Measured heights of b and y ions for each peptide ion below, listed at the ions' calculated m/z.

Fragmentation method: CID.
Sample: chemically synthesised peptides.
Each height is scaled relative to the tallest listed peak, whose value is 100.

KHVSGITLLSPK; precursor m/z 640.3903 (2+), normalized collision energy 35
244.166	3	y2
266.161	2	b2
331.198	3	y3
365.230	2	b3
567.338	5	b11^2+
576.343	100	y11^2+
622.367	7	b6
658.413	2	y6
828.519	4	y8
915.551	23	y9
949.583	3	b9
1014.619	17	y10
1036.615	4	b10
1151.678	3	y11

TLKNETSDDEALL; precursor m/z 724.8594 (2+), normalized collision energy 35
245.186	7	y2
316.223	4	y3
343.234	2	b3
445.266	2	y4
457.277	3	b4
502.730	2	b9^2+
560.293	3	y5
567.251	3	b10^2+
586.320	18	b5
602.770	25	b11^2+
617.794	2	y11^2+
659.312	100	b12^2+
674.336	1	y12^2+
675.320	3	y6
687.367	16	b6
762.352	8	y7
774.399	6	b7
863.399	8	y8
889.426	8	b8
1004.453	7	b9
1106.485	6	y10
1133.496	10	b10
1204.533	36	b11
1234.580	7	y11
1317.617	4	b12

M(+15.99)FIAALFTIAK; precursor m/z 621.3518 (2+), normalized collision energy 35
218.150	2	y2
295.111	27	b2
331.234	2	y3
408.195	60	b3
432.282	10	y4
479.232	11	b4
550.269	6	b5
579.350	16	y5
663.353	8	b6
692.434	17	y6
763.471	29	y7
810.422	7	b7
834.508	100	y8
911.470	2	b8
947.592	45	y9
1024.554	2	b9
1094.661	3	y10
1095.591	2	b10

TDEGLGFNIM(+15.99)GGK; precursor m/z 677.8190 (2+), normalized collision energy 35
217.082	3	b2
261.156	6	y3
346.124	4	b3
403.146	4	b4
408.191	10	y4
476.750	1	y9^2+
505.260	1	y10^2+
516.230	20	b5
521.275	7	y5
569.782	22	y11^2+
573.251	4	b6
627.295	2	y12^2+
635.318	30	y6
720.320	8	b7
782.387	23	y7
834.363	2	b8
839.408	100	y8
947.447	6	b9
952.492	10	y9
1009.514	21	y10
1094.482	7	b10
1138.556	5	y11
1151.504	1	b11
1208.525	1	b12

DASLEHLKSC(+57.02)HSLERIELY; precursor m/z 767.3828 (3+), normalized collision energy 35
274.103	7	b3
295.165	12	y2
387.187	5	b4
411.721	2	y6^2+
424.208	2	y3
468.263	3	y7^2+
491.254	3	b9^2+
511.779	2	y8^2+
516.230	8	b5
537.292	3	y4
571.269	14	b10^2+
580.309	24	y9^2+
639.798	54	b11^2+
653.289	34	b6
660.324	17	y10^2+
683.314	31	b12^2+
693.393	25	y5
703.840	36	y11^2+
739.856	27	b13^2+
804.378	14	b14^2+
822.436	27	y6
824.430	49	y13^2+
882.428	20	b15^2+
892.959	66	y14^2+
894.468	24	b8
935.520	44	y7
938.970	14	b16^2+
957.481	83	y15^2+
981.500	5	b9
1003.492	98	b17^2+
1014.023	32	y16^2+
1022.552	78	y8
1057.539	46	y17^2+
1060.034	100	b18^2+
1093.057	5	y18^2+
1141.531	8	b10
1159.611	10	y9
1319.641	3	y10
1406.673	8	y11
1534.768	3	y12

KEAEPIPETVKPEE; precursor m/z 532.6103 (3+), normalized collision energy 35
334.684	4	b6^2+
447.732	2	b8^2+
458.225	2	b4
464.735	100	y8^2+
498.256	3	b9^2+
502.251	2	y4
521.277	3	y9^2+
555.277	4	b5
601.319	2	y5
611.838	1	b11^2+
660.364	5	b12^2+
668.361	49	b6
669.843	4	y12^2+
702.367	2	y6
724.885	15	b13^2+
734.364	2	y13^2+
928.462	5	y8

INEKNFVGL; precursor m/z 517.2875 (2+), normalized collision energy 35
189.123	48	y2
228.134	17	b2
243.140	2	b4^2+
288.192	8	y3
357.177	11	b3
373.695	3	b6^2+
423.229	13	b7^2+
435.260	4	y4
451.740	19	b8^2+
460.745	13	y8^2+
485.272	8	b4
549.303	3	y5
599.315	3	b5
677.398	18	y6
746.383	21	b6
806.441	45	y7
845.452	100	b7
902.473	16	b8
920.484	15	y8

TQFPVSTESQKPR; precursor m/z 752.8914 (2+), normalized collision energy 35
230.114	10	b2
272.172	8	y2
377.182	13	b3
400.267	4	y3
466.743	3	y8^2+
516.278	2	y9^2+
528.325	2	y4
564.804	59	y10^2+
573.303	2	b5
615.357	12	y5
638.338	100	y11^2+
660.335	2	b6
702.367	2	y12^2+
744.400	16	y6
845.448	11	y7
890.425	2	b8
932.480	28	y8
1031.548	7	y9
1105.516	2	b10
1128.601	79	y10
1233.611	4	b11
1275.669	16	y11

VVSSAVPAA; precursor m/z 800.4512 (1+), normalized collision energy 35
258.145	3	y3
286.176	2	b3
357.213	5	y4
444.245	28	b5
515.282	8	y6
543.314	100	b6
602.314	2	y7
640.366	2	b7
711.404	6	b8

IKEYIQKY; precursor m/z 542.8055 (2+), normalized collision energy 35
182.081	10	y1
242.186	24	b2
310.176	19	y2
371.229	20	b3
388.221	4	b6^2+
422.216	3	y6^2+
438.235	13	y3
452.269	27	b7^2+
486.263	56	y7^2+
534.292	50	b4
551.319	7	y4
647.376	20	b5
714.382	30	y5
775.435	35	b6
843.425	100	y6
903.530	21	b7
971.520	6	y7